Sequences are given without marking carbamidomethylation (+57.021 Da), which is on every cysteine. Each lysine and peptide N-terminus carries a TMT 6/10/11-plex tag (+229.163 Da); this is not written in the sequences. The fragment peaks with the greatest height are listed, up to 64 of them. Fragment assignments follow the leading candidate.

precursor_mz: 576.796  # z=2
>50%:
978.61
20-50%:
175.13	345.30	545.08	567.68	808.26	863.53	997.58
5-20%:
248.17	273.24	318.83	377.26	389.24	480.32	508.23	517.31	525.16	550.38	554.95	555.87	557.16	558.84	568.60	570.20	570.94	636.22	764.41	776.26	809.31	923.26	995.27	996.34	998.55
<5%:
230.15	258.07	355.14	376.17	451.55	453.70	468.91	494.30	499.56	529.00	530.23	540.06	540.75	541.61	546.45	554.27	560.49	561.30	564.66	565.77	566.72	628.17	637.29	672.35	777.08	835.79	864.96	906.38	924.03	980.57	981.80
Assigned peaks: 175.13: y(1) | 389.24: y(3) | 517.31: y(4) | 808.26: y(6) | 345.30: b(1) | 508.23: b(2) | 636.22: b(3) | 764.41: b(4) | 863.53: b(5) | 978.61: b(6) | 273.24: y(2)-NH3 | 480.32: a(2) | 567.68: p-H2O(2+) | 637.29: b(3) iso1 | 809.31: y(6) iso1
Sequence: DYQQVDR (confident)
Mods: only the fixed ones
Chemical formula: C46[13C]4H78N13[15N]O17
Explained intensity: 50%
Bond coverage: 6 of 6
Protein: T-complex protein 1 subunit delta (PAPYR_8727, A0ABQ8UA52)
Organism: Paratrimastix pyriformis
Observed mass: 1151.577 Da
Residues whose order the peaks leave open: none

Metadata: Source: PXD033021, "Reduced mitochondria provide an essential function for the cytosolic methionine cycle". The sample was taken from Paratrimastix pyriformis. The digestion used trypsin. These are CID spectra acquired on Orbitrap Fusion. Low-resolution MS/MS; allow 0.5 m/z on fragment masses.